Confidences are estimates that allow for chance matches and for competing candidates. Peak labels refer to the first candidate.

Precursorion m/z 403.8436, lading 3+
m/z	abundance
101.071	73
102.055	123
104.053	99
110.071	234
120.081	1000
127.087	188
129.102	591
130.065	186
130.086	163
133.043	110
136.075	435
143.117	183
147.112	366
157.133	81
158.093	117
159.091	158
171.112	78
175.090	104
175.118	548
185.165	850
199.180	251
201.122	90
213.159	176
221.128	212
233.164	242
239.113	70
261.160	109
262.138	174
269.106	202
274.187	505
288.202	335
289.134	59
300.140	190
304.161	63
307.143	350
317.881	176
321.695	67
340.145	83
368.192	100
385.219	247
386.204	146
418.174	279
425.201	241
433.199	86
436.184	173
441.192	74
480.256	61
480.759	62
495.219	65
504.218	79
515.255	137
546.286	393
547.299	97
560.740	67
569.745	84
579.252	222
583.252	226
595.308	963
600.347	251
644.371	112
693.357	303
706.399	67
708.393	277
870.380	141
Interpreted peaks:
147.112 → y1 +K
307.143 → y2 +C[+57.0215]
436.184 → y3 +E
583.252 → y4 +F
870.380 → y6 +TW
504.218 → y7++ +H
569.745 → y8++ +M
340.145 → b3 +AMH
441.192 → b4 +T
129.102 → y1-H2O
130.086 → y1-NH3
289.134 → y2-H2O
418.174 → y3-H2O
495.219 → y7-H2O++
560.740 → y8-H2O++
175.090 → a2
102.055 → immonium E
104.053 → immonium M
110.071 → immonium H
120.081 → immonium F
133.043 → immonium C(cam)
159.091 → immonium W
Rank 1: AMHTWFEC[+57.0215]K (99%)
Monoisotopic mass: 1208.5107 Da; Mass error: -1.4 ppm; Bonds covered: 8 of 8; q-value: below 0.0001; Precursor neutral mass: 1208.509 Da; Residues whose order the peaks leave open: none

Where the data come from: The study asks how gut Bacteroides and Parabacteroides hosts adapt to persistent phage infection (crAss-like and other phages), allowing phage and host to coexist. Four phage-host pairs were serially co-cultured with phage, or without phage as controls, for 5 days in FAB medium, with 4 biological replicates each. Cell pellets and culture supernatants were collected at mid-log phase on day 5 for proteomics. The protein sample was treated with trypsin for digestion. Run on Orbitrap Exploris 480, fragmented with HCD.